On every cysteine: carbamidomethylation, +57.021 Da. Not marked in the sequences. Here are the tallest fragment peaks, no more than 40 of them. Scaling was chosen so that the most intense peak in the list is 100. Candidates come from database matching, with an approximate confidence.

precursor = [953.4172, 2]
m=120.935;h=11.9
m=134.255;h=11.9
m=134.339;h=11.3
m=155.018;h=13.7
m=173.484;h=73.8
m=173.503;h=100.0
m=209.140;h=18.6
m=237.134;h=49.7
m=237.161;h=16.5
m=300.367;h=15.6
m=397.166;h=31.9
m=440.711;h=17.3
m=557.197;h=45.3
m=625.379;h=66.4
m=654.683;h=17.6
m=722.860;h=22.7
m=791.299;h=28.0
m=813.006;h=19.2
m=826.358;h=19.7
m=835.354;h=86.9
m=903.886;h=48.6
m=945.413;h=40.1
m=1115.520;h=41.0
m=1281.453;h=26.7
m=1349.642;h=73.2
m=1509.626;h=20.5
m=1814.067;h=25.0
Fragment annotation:
- a2+, 209.14
- b2+, 237.13
- b3+, 397.17
- b4+, 557.20
- y5+, 625.38
- b6+, 791.30
- y14-H2O++, 826.36
- y14++, 835.35
- y15++, 903.89
- y10+, 1115.52
- b11+, 1281.45
- y12+, 1349.64
First choice: VHCCPHGASCDLVHTR
Assignment confidence: 90%
Mods: only the fixed ones; Precursor mass error: +0.3 ppm; Explained intensity: 56%; Protein: Progranulin (Grn, P28798); Precursor neutral mass: 1904.820 Da

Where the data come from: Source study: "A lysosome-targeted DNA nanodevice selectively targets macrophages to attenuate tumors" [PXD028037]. The sample analysed here came from Mus musculus. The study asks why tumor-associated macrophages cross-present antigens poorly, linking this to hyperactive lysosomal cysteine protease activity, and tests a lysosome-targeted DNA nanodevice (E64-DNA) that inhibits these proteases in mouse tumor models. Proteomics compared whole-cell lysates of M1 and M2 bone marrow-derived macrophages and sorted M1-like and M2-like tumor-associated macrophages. The sample was digested using trypsin. Acquired on Orbitrap Fusion Lumos with HCD.